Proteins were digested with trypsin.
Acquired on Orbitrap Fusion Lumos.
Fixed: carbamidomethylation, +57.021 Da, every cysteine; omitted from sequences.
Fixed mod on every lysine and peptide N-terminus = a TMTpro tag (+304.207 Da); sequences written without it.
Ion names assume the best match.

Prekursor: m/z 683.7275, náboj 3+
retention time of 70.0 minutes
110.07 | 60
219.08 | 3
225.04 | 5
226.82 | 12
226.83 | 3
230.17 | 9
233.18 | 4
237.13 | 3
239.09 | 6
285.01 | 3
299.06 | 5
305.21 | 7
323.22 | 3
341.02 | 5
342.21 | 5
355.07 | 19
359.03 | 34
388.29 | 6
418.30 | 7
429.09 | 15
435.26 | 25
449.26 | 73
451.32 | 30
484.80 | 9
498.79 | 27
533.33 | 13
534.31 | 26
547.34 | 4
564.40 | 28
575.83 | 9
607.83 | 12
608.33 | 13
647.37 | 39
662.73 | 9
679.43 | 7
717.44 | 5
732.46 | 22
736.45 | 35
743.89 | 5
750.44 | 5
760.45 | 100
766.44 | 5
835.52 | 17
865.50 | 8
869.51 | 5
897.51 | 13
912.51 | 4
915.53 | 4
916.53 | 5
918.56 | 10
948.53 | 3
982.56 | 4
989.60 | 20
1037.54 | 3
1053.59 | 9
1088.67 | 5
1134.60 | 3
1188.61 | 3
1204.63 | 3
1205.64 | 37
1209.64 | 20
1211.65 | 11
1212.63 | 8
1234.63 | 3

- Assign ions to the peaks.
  {"H immonium": 110.07, "AM[Oxidation] internal": 219.08, "HV internal": 237.13, "whole tag": 305.21, "b1": 418.30, "b5++": 449.26, "y1": 451.32, "b6++": 498.79, "b2": 533.33, "b7++": 534.31, "y2": 564.40, "b8++": 607.83, "b8++ iso1": 608.33, "b3": 647.37, "y3": 679.43, "a4": 732.46, "y4": 736.45, "b4": 760.45, "y5": 835.52, "a5": 869.51, "b5": 897.51, "y6-CH4SO": 918.56, "y6": 982.56, "y7-CH4SO": 989.60, "y7": 1053.59, "y8-CH4SO": 1088.67}

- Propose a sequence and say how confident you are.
  LDNLHVAM[Oxidation]VGDLK
Confidence: high